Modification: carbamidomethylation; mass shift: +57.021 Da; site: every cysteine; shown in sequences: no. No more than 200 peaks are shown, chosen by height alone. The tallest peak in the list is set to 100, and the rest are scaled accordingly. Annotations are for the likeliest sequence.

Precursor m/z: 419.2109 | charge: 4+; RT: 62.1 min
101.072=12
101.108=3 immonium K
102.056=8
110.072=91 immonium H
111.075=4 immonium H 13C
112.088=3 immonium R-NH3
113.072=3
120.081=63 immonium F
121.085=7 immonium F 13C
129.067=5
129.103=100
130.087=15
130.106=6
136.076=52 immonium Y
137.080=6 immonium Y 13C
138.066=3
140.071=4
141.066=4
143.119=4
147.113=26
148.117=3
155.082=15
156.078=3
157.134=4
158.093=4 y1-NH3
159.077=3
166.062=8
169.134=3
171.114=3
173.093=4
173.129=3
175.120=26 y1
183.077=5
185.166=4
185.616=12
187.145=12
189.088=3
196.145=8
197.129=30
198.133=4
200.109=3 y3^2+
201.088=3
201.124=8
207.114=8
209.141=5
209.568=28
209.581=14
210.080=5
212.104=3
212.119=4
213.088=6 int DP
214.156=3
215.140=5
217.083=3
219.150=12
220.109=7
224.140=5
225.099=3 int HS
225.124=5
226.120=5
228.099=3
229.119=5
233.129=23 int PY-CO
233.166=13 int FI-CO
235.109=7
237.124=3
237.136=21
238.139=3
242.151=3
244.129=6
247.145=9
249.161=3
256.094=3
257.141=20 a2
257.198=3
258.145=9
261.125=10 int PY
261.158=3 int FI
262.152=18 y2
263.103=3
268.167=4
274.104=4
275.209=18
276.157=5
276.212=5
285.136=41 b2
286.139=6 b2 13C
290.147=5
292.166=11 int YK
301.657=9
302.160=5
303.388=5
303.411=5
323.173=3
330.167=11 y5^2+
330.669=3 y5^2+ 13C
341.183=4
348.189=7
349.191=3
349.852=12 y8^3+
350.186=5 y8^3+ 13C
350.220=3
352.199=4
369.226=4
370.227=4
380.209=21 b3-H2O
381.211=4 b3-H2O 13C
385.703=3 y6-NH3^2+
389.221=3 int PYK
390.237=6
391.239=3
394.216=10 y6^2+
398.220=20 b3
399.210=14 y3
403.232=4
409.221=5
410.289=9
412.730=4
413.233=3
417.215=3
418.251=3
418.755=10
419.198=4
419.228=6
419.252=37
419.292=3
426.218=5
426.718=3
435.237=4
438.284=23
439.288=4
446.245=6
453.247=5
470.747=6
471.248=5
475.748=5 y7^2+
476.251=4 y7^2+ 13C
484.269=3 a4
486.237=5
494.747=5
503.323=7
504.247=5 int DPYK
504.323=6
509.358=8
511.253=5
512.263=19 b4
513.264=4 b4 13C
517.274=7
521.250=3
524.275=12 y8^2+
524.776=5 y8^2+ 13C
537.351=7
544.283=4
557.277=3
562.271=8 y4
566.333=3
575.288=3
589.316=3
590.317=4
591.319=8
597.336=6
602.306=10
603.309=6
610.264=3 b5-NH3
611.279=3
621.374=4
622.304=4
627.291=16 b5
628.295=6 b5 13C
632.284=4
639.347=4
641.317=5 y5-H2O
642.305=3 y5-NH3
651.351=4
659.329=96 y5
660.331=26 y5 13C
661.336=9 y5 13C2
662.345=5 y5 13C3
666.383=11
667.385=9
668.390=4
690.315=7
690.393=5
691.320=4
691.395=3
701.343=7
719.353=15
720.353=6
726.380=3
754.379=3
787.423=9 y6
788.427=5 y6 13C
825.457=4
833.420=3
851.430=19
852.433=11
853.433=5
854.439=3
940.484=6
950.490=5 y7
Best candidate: HFINDPYKPYHSR [99%]
Chemical formula: C78H108N22O20 | Cleavages seen: 11 of 12 | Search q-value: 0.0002 | Organism: Drosophila melanogaster | Order not fixed by the main ion series: H1-F2

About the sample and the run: The sample comes from Drosophila melanogaster. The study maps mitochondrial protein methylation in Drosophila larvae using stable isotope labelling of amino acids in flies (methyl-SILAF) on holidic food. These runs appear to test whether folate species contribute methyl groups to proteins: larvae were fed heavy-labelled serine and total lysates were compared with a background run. Digestion was done with trypsin. The method of fragmentation was HCD.